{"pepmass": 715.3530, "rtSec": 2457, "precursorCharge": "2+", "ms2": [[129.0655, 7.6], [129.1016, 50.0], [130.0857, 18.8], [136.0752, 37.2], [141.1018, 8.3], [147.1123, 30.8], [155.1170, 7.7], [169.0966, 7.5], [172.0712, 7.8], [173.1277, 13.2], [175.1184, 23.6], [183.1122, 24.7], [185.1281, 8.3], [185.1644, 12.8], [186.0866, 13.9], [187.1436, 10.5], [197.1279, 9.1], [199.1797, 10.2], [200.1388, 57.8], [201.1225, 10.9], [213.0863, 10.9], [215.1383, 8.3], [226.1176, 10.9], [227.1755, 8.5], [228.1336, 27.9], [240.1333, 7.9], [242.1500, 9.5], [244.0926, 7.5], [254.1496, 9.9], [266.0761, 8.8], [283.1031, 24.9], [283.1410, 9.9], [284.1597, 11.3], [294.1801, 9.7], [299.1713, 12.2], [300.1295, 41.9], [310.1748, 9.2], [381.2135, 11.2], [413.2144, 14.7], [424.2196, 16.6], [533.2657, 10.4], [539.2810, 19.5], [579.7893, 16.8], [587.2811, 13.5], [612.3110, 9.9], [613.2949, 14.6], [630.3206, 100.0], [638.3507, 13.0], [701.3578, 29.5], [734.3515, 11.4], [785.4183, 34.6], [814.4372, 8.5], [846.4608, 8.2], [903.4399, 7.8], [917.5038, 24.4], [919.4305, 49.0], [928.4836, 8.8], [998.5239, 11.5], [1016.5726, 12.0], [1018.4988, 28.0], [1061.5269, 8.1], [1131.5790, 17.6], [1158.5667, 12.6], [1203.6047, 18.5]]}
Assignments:
- y(1)-H2O, 129.1016
- y(7), 785.4183
- y(1), 147.1123
- y(5), 539.2810
- y(1)-NH3, 130.0857
- y(6), 638.3507
- y(9), 998.5239
- y(3), 381.2135
- y(2), 294.1801
Best candidate: SSQENVFVSASFK 90%
Mass error: +2.1 ppm | Intensity explained: 18% | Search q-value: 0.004 | Neutral mass: 1428.691 Da | Termini: one end was not made by the enzyme

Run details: Protease for the digest: trypsin. Acquired on Orbitrap Fusion Lumos.